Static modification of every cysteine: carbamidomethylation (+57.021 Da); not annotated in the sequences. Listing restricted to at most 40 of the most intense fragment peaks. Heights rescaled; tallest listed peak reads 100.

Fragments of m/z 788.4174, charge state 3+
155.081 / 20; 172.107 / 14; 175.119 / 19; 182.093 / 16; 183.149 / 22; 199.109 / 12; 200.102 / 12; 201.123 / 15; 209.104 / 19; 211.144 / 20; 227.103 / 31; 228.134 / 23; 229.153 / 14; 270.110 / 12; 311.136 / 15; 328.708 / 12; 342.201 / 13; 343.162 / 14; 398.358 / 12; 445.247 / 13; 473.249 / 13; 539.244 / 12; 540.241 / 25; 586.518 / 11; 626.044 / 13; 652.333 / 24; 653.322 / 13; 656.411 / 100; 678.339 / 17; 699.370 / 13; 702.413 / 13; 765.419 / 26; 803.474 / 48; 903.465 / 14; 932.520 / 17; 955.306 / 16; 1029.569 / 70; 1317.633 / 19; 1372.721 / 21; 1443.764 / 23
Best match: QAELDLLHAQTNPEFPLSLAR (confidence 90%)
Modified residues: none
Molecular formula: C105H167N29O33
Calculated monoisotopic mass: 2362.2281 Da
Species: Madurella mycetomatis
Neutral mass: 2362.230 Da
Stretches of unproven order: Q1-A2, E3-H8, Q10-N12, P16-A20
Peaks accounted for:
172.107	a2
175.119	y1
182.093	b2-H2O
183.149	internal PL-CO
199.109	internal PE-CO
200.102	b2
201.123	internal LS
209.104	internal HA
211.144	internal PL
227.103	internal PE
311.136	b3-H2O
328.708	y6^2+
342.201	internal LDL
445.247	internal FPLS
539.244	b5-H2O
652.333	b6-H2O
653.322	b6-NH3
656.411	y6
678.339	y12-NH3^2+
765.419	b7-H2O
803.474	y7
903.465	b8-NH3
932.520	y8
1029.569	y9
1317.633	b12-NH3
1372.721	y12
1443.764	y13

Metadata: Taxon: Madurella mycetomatis. Sample details: strain: MM55; material: mycelia; treatment: iron limitation; time: 7 days; medium: iron-deplete yeast nitrogen base with glucose and glutamine, pH 6.5; extract: SDS lysate, FASP tryptic digest. The protein sample was treated with trypsin for digestion. Spectra were acquired by HCD fragmentation; the instrument was Q Exactive.